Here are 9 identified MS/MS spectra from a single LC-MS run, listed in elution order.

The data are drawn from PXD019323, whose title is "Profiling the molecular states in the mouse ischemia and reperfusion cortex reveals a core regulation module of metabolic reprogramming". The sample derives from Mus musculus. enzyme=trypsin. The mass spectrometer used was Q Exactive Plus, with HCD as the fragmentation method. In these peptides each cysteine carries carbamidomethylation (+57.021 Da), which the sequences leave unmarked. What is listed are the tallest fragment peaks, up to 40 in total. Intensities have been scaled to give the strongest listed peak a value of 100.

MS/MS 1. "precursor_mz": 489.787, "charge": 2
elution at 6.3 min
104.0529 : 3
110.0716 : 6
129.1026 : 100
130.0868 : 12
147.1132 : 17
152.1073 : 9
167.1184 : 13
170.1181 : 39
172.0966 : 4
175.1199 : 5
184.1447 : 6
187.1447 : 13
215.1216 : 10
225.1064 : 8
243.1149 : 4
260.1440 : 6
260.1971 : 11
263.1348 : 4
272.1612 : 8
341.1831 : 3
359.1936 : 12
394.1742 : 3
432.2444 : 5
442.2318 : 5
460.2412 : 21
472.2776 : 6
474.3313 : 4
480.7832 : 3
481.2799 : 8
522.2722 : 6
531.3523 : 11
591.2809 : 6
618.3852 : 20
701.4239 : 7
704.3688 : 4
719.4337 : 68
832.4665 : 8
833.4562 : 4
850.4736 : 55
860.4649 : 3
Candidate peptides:
1. KMTSGK(hib)IK	good
Assigned peaks:
ion	m/z
y1	147.1132
y2	260.1971
y3	474.3313
y4	531.3523
y5	618.3852
y6	719.4337
y7	850.4736
b2	260.1440
b7	832.4665
y1-H2O	129.1026
y1-NH3	130.0868
y6-H2O	701.4239
b2-NH3	243.1149
precursor-H2O^2	480.7832
precursor-NH3^2	481.2799
internal GK(hib)	272.1612
internal SGK(hib)-H2O	341.1831
internal SGK(hib)	359.1936
internal TSGK(hib)	460.2412
internal SGK(hib)I	472.2776
imm(M)	104.0529

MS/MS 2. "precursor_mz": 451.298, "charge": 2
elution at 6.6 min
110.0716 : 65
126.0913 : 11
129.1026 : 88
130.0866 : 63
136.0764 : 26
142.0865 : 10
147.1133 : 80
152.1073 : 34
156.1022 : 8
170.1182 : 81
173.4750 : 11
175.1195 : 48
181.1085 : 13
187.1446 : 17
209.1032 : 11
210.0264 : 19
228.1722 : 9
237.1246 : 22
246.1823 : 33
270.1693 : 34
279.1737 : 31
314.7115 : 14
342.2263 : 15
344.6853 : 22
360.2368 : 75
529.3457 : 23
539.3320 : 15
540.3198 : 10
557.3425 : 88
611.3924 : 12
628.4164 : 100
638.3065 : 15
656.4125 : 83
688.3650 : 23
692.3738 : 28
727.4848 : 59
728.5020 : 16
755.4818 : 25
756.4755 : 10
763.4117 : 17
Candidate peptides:
1. RVSK(hib)VVK	good
Assigned peaks:
ion	m/z
y1	147.1133
y2	246.1823
b4	557.3425
b4^2	279.1737
b5	656.4125
b6	755.4818
y1-H2O	129.1026
y1-NH3	130.0866
y2-H2O	228.1722
b4-H2O	539.3320
b4-NH3	540.3198
b4-H2O^2	270.1693
a4	529.3457
a5	628.4164
a6	727.4848

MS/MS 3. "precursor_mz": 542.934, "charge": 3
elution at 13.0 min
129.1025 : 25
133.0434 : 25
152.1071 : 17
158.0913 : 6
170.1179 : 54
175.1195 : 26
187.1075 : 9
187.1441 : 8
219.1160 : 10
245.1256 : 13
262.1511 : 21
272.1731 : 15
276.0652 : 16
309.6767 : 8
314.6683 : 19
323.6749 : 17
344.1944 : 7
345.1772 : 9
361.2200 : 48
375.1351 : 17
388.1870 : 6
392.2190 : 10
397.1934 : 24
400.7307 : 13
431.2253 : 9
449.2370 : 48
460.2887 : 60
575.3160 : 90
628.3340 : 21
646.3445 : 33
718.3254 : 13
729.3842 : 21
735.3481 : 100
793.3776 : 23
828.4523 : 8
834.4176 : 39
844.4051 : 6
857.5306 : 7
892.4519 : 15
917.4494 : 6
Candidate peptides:
1. KTDSK(hib)M(ox)VCDVVSR	good
Assigned peaks:
ion	m/z
y1	175.1195
y2	262.1511
y3	361.2200
y4	460.2887
y5	575.3160
y6	735.3481
y7	834.4176
b3	345.1772
b5	646.3445
b5^2	323.6749
b6	793.3776
b6^2	397.1934
b7	892.4519
y1-NH3	158.0913
y2-NH3	245.1256
y3-NH3	344.1944
y6-NH3	718.3254
y8-CH4SO	917.4494
b5-H2O	628.3340
b5-H2O^2	314.6683
b6-CH4SO	729.3842
b6-H2O^2	388.1870
b7-CH4SO	828.4523
internal VS	187.1075
internal CD	276.0652
internal VCD	375.1351
imm(C(cam))	133.0434

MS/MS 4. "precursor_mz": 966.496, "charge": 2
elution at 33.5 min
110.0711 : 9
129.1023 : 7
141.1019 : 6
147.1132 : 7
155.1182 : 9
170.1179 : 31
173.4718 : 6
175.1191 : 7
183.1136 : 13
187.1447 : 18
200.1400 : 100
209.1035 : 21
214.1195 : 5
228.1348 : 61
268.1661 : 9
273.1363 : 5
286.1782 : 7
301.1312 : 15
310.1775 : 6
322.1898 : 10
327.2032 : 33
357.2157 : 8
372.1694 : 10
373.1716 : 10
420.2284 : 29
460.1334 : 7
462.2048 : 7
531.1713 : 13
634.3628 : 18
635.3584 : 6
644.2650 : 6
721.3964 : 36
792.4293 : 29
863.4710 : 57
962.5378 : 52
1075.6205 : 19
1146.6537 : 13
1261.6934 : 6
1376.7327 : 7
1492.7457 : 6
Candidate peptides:
1. NLVNDDDAIVAASK(hib)CLK	good
Assigned peaks:
ion	m/z
y1	147.1132
y3	420.2284
y4	634.3628
y5	721.3964
y6	792.4293
y7	863.4710
y8	962.5378
y9	1075.6205
y10	1146.6537
y11	1261.6934
b2	228.1348
b3	327.2032
y1-H2O	129.1023
b3-NH3	310.1775
a2	200.1400
internal VN	214.1195
internal NDDD	460.1334
internal SK(hib)C	462.2048

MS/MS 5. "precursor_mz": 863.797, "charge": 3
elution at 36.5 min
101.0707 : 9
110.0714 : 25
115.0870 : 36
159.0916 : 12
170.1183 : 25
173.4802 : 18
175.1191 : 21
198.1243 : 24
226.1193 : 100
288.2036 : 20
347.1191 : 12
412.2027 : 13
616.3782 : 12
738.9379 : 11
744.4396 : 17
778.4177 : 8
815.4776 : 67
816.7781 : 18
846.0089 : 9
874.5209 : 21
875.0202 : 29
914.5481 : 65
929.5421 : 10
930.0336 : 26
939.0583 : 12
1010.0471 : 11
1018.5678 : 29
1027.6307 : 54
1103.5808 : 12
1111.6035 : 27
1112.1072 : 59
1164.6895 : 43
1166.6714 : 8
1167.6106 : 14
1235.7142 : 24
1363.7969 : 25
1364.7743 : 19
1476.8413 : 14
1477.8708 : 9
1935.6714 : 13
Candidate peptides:
1. AAPQWCQGK(hib)LQAHLVAQTNLLR	good
Assigned peaks:
ion	m/z
y1	175.1191
y2	288.2036
y5	616.3782
y6	744.4396
y7	815.4776
y8	914.5481
y9	1027.6307
y10	1164.6895
y11	1235.7142
y12	1363.7969
y13^2	738.9379
y14^2	846.0089
y15^2	874.5209
y17^2	1018.5678
y18^2	1111.6035
y16-H2O^2	929.5421
y16-NH3^2	930.0336
y17-NH3^2	1010.0471
a2	115.0870
internal PQ-CO	198.1243
internal PQ	226.1193
internal WC	347.1191
internal PQW	412.2027
imm(Q)	101.0707
imm(H)	110.0714
imm(W)	159.0916
y15^2 M+1	875.0202
y18^2 M+1	1112.1072

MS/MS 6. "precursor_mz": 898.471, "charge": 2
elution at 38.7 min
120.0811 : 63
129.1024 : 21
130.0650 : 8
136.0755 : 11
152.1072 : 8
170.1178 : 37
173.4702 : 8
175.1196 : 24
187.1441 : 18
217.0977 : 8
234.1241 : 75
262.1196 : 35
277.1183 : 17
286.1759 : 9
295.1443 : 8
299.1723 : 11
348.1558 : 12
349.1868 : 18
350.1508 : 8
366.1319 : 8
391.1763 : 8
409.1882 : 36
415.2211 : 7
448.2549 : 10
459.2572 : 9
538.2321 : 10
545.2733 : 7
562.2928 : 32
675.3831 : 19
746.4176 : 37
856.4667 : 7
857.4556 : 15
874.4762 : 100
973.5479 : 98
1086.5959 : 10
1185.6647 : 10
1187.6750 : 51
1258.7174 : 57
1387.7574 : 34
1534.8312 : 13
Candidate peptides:
1. NFFEAK(hib)VQAINVSSR	good
Assigned peaks:
ion	m/z
y1	175.1196
y3	349.1868
y4	448.2549
y5	562.2928
y6	675.3831
y7	746.4176
y8	874.4762
y9	973.5479
y10	1187.6750
y11	1258.7174
y12	1387.7574
y13	1534.8312
b2	262.1196
b3	409.1882
b4	538.2321
y5-NH3	545.2733
y8-H2O	856.4667
y8-NH3	857.4556
b3-H2O	391.1763
a2	234.1241
internal FE	277.1183
internal AK(hib)	286.1759
internal FF	295.1443
internal VQA	299.1723
internal FEA	348.1558
internal EAK(hib)	415.2211
imm(F)	120.0811

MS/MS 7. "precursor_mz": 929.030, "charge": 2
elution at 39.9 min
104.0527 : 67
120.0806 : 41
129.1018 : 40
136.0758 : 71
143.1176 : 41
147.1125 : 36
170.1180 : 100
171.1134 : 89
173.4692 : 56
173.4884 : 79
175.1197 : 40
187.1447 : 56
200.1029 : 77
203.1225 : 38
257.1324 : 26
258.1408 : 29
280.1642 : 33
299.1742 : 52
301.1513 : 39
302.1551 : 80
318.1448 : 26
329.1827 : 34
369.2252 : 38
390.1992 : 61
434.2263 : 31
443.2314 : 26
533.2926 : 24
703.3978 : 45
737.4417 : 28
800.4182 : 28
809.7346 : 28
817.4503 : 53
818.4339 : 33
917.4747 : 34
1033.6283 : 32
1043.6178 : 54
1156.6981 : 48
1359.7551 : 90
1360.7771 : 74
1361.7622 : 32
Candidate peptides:
1. AVMVSNVLLINK(hib)VNEK	good
Assigned peaks:
ion	m/z
y1	147.1125
y3	390.1992
y5	703.3978
y6	817.4503
y8	1043.6178
y9	1156.6981
b2	171.1134
b3	302.1551
y1-H2O	129.1018
y2-H2O	258.1408
y6-NH3	800.4182
a2	143.1176
internal VSN	301.1513
imm(M)	104.0527

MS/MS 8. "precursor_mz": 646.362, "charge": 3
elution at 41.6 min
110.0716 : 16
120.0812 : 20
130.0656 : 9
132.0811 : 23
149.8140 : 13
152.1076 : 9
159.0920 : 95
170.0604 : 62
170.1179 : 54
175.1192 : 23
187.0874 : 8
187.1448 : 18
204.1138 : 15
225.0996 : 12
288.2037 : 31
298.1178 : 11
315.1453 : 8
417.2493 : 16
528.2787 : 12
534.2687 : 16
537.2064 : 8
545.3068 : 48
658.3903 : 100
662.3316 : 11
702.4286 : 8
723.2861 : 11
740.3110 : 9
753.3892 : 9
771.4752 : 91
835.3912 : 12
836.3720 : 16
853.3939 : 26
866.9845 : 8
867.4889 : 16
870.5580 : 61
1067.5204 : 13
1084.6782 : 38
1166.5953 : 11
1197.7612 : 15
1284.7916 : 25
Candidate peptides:
1. WQNSHSIK(hib)VILQELR	good
Assigned peaks:
ion	m/z
y1	175.1192
y2	288.2037
y3	417.2493
y4	545.3068
y5	658.3903
y6	771.4752
y8	1084.6782
y9	1197.7612
y10	1284.7916
b2	315.1453
b6	740.3110
b7	853.3939
b8	1067.5204
b8^2	534.2687
b9	1166.5953
y4-NH3	528.2787
y11-H2O^2	702.4286
y14-H2O^2	866.9845
y14-NH3^2	867.4889
b2-NH3	298.1178
b6-NH3	723.2861
b7-H2O	835.3912
b7-NH3	836.3720
internal SH	225.0996
imm(H)	110.0716
imm(W)	159.0920

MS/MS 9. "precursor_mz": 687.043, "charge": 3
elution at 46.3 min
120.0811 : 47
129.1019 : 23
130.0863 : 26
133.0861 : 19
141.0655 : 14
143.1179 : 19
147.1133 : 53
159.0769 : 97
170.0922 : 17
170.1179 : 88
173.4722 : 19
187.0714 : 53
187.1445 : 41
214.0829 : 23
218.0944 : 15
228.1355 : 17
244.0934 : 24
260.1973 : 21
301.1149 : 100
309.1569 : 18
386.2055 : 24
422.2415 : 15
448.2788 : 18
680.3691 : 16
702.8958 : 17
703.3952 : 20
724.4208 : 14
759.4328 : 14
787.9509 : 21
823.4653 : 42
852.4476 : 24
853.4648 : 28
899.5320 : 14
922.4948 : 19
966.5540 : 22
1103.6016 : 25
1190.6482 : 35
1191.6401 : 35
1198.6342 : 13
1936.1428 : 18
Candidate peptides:
1. DAGGIAGLK(hib)SHLEYLSTLK	good
Assigned peaks:
ion	m/z
y1	147.1133
y2	260.1973
y4	448.2788
y6	724.4208
y7	853.4648
y8	966.5540
y9	1103.6016
y10	1190.6482
y11^2	702.8958
y12^2	759.4328
y13^2	787.9509
y14^2	823.4653
b2	187.0714
b3	244.0934
b4	301.1149
y1-H2O	129.1019
y1-NH3	130.0863
b9-NH3	852.4476
a2	159.0769
internal GGI	228.1355
y11^2 M+1	703.3952